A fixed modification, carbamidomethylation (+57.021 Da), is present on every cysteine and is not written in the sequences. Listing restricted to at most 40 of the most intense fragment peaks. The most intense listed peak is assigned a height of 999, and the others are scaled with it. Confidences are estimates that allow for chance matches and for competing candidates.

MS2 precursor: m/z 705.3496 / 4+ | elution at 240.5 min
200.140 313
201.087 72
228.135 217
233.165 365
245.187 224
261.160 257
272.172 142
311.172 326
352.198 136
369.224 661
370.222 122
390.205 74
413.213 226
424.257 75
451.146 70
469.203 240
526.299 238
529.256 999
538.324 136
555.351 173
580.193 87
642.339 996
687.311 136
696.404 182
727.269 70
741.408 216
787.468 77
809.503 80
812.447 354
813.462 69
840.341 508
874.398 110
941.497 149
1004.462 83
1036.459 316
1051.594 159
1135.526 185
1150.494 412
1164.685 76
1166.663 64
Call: YGTEVHTDTNKIEEFLEAVLCPPR (confidence 0.90)
Mods: only the fixed ones; Explained intensity: 50%; Bond coverage: 8 of 23; Neutral mass: 2817.369 Da; Order taken from the database: Y1-H6, T7-L16, P23-R24
Labelled peaks:
ion	m/z
EA internal	201.087
FL-CO internal	233.165
FL internal	261.160
y(2)	272.172
y(3)-NH3	352.198
y(3)	369.224
EFL internal	390.205
y(4)	529.256
y(5)	642.339
b(6)	687.311
y(6)	741.408
y(7)	812.447
b(15)-NH3^2	874.398
y(8)	941.497

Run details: Source species: Homo sapiens. Sample conditions: material: colon mucosa biopsy (sigmoid); clinical group: ulcerative colitis (non-inflamed tissue); method: nanoLC C18, Q Exactive Plus, positive DDA, label-free. Fragmented by HCD.